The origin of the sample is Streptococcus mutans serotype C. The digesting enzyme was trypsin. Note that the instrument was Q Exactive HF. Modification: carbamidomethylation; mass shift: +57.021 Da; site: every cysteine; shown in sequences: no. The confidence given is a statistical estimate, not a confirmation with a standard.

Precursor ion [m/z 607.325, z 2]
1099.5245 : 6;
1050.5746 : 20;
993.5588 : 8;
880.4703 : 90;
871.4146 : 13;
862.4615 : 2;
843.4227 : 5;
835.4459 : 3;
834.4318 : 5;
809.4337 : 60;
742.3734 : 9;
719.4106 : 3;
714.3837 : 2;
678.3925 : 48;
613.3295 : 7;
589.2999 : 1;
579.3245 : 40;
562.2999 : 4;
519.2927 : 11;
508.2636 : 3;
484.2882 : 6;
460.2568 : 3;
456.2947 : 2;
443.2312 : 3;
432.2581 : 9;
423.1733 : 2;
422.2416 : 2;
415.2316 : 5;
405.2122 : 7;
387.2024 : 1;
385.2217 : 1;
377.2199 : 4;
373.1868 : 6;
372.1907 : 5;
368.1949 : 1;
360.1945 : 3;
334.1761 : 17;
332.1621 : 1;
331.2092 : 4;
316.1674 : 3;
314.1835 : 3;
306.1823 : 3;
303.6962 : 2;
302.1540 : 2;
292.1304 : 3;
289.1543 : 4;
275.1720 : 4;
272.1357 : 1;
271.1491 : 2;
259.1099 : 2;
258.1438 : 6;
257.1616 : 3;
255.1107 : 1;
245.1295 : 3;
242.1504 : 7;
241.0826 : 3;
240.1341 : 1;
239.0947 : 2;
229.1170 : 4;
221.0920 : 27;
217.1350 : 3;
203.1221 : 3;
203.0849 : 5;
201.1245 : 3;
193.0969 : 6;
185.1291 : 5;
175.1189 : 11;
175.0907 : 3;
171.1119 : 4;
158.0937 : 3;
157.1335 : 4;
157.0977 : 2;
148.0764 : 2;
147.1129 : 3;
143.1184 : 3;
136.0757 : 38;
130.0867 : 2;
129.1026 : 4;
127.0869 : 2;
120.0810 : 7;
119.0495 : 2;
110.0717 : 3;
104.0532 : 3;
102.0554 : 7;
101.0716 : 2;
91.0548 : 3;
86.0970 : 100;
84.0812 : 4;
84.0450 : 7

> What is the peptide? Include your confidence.
YGIAMVFTGVR - near certain, 99%

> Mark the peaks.
86.0970: immonium L/I, 880.4703: y8, 809.4337: y7, 678.3925: y6, 579.3245: y5, 136.0757: immonium Y, 221.0920: b2, 1050.5746: y10, 334.1761: b3, 175.1189: y1, 432.2581: y4, 993.5588: y9, 242.1504: GIA internal, 120.0810: immonium F, 405.2122: b4, 193.0969: a2, 258.1438: TGV internal, 203.0849: AM internal, 415.2316: y4-NH3, 185.1291: IA internal, 331.2092: y3, 129.1026: GV-CO internal, 377.2199: a4, 562.2999: y5-NH3, 157.1335: IA-CO internal, 171.1119: GI internal, 314.1835: y3-NH3, 257.1616: y2-NH3, 104.0532: immonium M, 306.1823: a3, 316.1674: b3-H2O, 143.1184: GI-CO internal, 175.0907: AM-CO internal, 158.0937: y1-NH3, 302.1540: AMV internal, 862.4615: y8-H2O, 157.0977: GV internal, 240.1341: TGV-H2O internal, 387.2024: b4-H2O

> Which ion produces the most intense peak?
That's immonium L/I at m/z 86.0970, in other words the immonium ion of leucine or isoleucine.

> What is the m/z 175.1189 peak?
The signal at m/z 175.1189 corresponds to y1, namely the last residue (R), charge 1+.